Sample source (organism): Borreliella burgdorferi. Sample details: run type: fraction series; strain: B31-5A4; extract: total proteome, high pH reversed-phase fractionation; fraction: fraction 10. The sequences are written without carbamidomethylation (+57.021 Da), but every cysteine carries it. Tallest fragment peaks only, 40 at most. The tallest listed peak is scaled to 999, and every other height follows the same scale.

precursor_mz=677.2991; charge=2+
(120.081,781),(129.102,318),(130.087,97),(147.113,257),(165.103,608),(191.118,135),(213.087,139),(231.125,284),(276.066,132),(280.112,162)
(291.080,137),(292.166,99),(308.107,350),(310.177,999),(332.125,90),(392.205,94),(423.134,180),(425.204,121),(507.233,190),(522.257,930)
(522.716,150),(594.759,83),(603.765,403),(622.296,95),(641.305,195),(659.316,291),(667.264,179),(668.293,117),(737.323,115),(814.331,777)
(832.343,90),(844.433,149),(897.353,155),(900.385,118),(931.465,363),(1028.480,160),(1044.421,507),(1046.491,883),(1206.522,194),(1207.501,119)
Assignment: FCDSGKHPDYK
P(correct): 99%
Could also be: none in contention
Modified residues: only the fixed ones
Precursor error: +1.3 ppm
Backbone bonds with an ion: 9 of 10
Fragment matches: y1 = 147.11, y2 = 310.18, y3 = 425.20, y4 = 522.26, y5 = 659.32, y7 = 844.43, y8 = 931.47, y9 = 1046.49, y10 = 1206.52, y10++ = 603.77, b2 = 308.11, b3 = 423.13, b7 = 832.34, b9 = 1044.42, b9++ = 522.72, y1-H2O = 129.10, y1-NH3 = 130.09, y2-H2O = 292.17, y5-H2O = 641.31, y9-H2O = 1028.48, y10-H2O++ = 594.76, b7-H2O = 814.33, a2 = 280.11, precursor-H2O++ = 668.29, internal-PD = 213.09, internal-CD = 276.07, Imm-F = 120.08